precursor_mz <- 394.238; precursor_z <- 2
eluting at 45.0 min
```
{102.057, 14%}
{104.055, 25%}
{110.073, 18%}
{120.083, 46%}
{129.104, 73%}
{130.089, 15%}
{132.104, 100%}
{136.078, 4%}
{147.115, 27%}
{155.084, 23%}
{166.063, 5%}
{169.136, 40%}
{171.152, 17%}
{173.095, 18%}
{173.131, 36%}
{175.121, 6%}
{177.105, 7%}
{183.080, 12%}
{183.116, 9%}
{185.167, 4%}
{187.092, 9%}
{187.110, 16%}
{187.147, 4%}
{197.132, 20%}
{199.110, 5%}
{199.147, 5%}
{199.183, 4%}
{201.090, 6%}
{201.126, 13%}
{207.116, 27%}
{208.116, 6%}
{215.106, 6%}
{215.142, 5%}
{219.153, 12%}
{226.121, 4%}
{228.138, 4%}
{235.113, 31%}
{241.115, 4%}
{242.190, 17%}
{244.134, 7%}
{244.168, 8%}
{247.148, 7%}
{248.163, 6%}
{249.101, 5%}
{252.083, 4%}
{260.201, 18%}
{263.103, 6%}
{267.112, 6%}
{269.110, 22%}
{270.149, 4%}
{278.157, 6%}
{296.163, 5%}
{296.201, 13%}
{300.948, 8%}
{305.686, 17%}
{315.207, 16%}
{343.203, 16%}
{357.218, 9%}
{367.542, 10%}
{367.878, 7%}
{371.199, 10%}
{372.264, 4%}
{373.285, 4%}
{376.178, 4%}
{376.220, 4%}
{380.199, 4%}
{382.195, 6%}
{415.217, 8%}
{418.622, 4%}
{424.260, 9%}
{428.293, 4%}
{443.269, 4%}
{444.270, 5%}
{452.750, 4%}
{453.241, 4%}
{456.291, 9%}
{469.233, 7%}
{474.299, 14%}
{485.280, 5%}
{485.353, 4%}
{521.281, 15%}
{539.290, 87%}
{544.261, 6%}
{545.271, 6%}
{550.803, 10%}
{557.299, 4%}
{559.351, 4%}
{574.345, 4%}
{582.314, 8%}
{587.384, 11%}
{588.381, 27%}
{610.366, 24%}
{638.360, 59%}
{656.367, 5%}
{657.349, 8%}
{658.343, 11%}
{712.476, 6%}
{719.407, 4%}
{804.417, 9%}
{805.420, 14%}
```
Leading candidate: EALKDVL
Chance of being right: 80%
Also possible: none
Measured neutral mass: 786.461 Da
Identified fragments: 132.10 -> y1, 474.30 -> y4, 587.38 -> y5, 201.09 -> b2, 557.30 -> b5, 656.37 -> b6, 456.29 -> y4-H2O, 183.08 -> b2-H2O, 296.16 -> b3-H2O, 424.26 -> b4-H2O, 539.29 -> b5-H2O, 270.15 -> b5-H2O(2+), 638.36 -> b6-H2O, 102.06 -> a1, 173.10 -> a2, 343.20 -> KDV internal, 357.22 -> LKD internal

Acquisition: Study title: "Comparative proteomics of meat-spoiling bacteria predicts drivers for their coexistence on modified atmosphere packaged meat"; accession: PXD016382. Sample details: material: bacterial cells; medium: meat simulation medium; time: exponential growth phase. Protease used: trypsin. Tandem mass spectra were obtained on Q Exactive HF-X by means of HCD fragmentation.